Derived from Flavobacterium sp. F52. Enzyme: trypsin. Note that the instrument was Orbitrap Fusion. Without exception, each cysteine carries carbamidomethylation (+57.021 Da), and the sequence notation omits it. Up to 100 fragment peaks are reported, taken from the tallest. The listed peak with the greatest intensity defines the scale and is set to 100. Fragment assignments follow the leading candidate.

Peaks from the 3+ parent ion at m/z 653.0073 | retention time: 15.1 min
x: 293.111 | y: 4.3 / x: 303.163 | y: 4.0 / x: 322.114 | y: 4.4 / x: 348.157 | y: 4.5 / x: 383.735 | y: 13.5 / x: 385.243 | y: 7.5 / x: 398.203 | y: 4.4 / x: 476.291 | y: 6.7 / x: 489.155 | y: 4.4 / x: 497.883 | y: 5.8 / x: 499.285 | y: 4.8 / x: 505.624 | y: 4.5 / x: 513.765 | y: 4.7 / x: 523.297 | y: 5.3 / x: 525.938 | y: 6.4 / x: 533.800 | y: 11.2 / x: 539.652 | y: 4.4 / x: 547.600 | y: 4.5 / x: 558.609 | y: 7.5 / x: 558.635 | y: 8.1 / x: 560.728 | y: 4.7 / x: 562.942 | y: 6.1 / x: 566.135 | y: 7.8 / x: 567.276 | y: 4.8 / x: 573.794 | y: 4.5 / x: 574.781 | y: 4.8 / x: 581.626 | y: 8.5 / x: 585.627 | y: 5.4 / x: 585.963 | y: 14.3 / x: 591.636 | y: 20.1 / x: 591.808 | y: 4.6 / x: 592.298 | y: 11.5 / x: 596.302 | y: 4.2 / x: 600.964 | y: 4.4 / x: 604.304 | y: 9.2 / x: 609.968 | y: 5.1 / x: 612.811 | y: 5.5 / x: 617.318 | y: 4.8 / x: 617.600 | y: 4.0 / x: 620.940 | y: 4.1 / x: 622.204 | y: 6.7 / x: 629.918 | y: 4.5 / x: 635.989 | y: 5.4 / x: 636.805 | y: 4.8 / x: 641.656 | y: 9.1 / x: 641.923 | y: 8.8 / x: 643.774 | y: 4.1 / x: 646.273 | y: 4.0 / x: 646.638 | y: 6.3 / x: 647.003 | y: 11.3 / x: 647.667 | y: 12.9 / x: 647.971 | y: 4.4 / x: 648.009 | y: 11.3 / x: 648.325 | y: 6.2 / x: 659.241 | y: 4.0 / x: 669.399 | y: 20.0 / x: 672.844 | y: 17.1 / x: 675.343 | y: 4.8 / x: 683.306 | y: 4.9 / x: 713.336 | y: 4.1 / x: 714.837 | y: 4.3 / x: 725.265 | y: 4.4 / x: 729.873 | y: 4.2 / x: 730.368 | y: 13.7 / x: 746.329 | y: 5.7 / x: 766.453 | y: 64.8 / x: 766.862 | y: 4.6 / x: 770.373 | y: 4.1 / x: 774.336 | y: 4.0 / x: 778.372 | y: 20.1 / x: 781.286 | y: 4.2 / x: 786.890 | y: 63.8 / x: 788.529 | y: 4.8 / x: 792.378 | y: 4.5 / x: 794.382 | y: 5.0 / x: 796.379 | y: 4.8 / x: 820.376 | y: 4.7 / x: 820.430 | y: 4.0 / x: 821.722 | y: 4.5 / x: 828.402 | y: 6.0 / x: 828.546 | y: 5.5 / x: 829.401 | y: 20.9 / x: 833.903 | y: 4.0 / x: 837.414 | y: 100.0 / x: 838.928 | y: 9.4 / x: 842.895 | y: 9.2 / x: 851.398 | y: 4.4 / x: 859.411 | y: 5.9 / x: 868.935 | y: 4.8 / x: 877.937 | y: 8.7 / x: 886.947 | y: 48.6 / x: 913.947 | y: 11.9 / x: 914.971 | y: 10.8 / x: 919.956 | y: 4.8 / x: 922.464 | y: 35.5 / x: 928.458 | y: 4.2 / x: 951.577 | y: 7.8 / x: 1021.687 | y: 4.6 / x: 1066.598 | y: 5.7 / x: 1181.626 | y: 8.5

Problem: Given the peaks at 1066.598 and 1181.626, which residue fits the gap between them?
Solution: The match is aspartate (D): gap 115.028, residue mass 115.027.

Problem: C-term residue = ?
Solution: Lysine (K)

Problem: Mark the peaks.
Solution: 669.40 is y6; 766.45 is y7; 383.74 is y7 2+; 951.58 is y9; 476.29 is y9 2+; 1066.60 is y10; 533.80 is y10 2+; 1181.63 is y11; 672.84 is y12 2+; 729.87 is y13 2+; 786.89 is y14 2+; 837.41 is y15 2+; 558.61 is y15 3+; 886.95 is y16 2+; 591.64 is y16 3+; 922.46 is y17 2+; 385.24 is b4; 499.29 is b5; 778.37 is y14-NH3 2+; 828.40 is y15-H2O 2+; 877.94 is y16-H2O 2+; 913.95 is y17-NH3 2+; 596.30 is b6-NH3; 770.37 is b15-H2O 2+; 647.00 is p-H2O 3+; 398.20 is N(+0.98)GKP internal; 523.30 is PPATR internal

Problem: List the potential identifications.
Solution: LAVTNNYDN(+0.98)GKPPATRPK
Posterior probability: 0.99